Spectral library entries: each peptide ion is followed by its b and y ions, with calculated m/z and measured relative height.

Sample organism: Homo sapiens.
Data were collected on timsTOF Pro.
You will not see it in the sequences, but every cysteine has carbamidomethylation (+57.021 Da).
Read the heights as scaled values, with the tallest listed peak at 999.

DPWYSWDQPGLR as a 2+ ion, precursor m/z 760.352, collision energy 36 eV
```
1) 399.17 [833] (b3)
2) 442.28 [666] (y4)
3) 562.23 [308] (b4)
4) 570.34 [733] (y5)
5) 649.26 [92] (b5)
6) 685.36 [633] (y6)
7) 835.34 [441] (b6)
8) 871.44 [491] (y7)
9) 958.47 [874] (y8)
10) 1078.43 [408] (b8)
11) 1121.54 [75] (y9)
12) 1175.48 [466] (b9)
13) 1307.62 [999] (y10)
```

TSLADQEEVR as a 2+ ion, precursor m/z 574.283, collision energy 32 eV
```
1) 274.19 [839] (y2)
2) 373.21 [89] (b4)
3) 403.23 [749] (y3)
4) 532.27 [901] (y4)
5) 660.33 [392] (y5)
6) 745.34 [580] (b7)
7) 775.36 [722] (y6)
8) 846.40 [999] (y7)
9) 959.48 [616] (y8)
10) 1046.51 [803] (y9)
```

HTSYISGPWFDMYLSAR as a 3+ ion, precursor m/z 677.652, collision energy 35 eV
```
1) 326.15 [695] (b3)
2) 333.19 [288] (y3)
3) 446.27 [684] (y4)
4) 489.21 [391] (b4)
5) 602.29 [619] (b5)
6) 609.34 [576] (y5)
7) 643.31 [429] (y10^2+)
8) 646.29 [386] (b11^2+)
9) 689.33 [109] (b6)
10) 740.38 [717] (y6)
11) 746.35 [706] (b7)
12) 843.40 [592] (b8)
13) 853.41 [250] (y14^2+)
14) 855.40 [999] (y7)
15) 1002.47 [472] (y8)
16) 1029.48 [206] (b9)
17) 1176.55 [288] (b10)
18) 1188.55 [288] (y9)
19) 1342.62 [49] (y11)
```

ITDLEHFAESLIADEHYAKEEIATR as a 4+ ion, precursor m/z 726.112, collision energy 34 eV
```
1) 330.17 [479] (b3)
2) 460.29 [525] (y4)
3) 572.29 [375] (b5)
4) 609.32 [716] (y10^2+)
5) 673.84 [473] (y11^2+)
6) 718.37 [653] (y6)
7) 731.35 [110] (y12^2+)
8) 766.87 [999] (y13^2+)
9) 823.41 [999] (y14^2+)
10) 846.47 [468] (y7)
11) 1080.57 [387] (y9)
12) 1097.04 [427] (y19^2+)
13) 1143.53 [659] (b10)
```

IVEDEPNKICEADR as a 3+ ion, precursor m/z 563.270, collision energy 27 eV
```
1) 342.20 [255] (b3)
2) 457.23 [45] (b4)
3) 551.77 [515] (y9^2+)
4) 616.29 [358] (y10^2+)
5) 650.26 [519] (y5)
6) 673.80 [529] (y11^2+)
7) 738.33 [999] (y12^2+)
8) 763.34 [130] (y6)
9) 787.86 [488] (y13^2+)
10) 891.44 [300] (y7)
11) 1005.48 [99] (y8)
12) 1102.53 [488] (y9)
13) 1475.64 [246] (y12)
```

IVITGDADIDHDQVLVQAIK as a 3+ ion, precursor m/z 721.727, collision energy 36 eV
```
1) 331.23 [657] (y3)
2) 427.29 [329] (b4)
3) 459.29 [561] (y4)
4) 558.36 [678] (y5)
5) 575.83 [917] (y10^2+)
6) 599.34 [561] (b6)
7) 671.45 [500] (y6)
8) 689.89 [575] (y12^2+)
9) 697.33 [486] (b13^2+)
10) 747.40 [370] (y13^2+)
11) 770.51 [294] (y7)
12) 840.43 [602] (y15^2+)
13) 868.94 [999] (y16^2+)
14) 898.57 [342] (y8)
15) 919.47 [540] (y17^2+)
16) 976.01 [985] (y18^2+)
17) 1013.60 [999] (y9)
18) 1025.54 [424] (y19^2+)
19) 1150.66 [465] (y10)
20) 1265.68 [301] (y11)
```

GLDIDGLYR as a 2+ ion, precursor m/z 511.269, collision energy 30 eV
```
1) 286.14 [704] (b3)
2) 451.27 [719] (y3)
3) 508.29 [855] (y4)
4) 623.31 [999] (y5)
5) 736.40 [659] (y6)
6) 851.43 [863] (y7)
```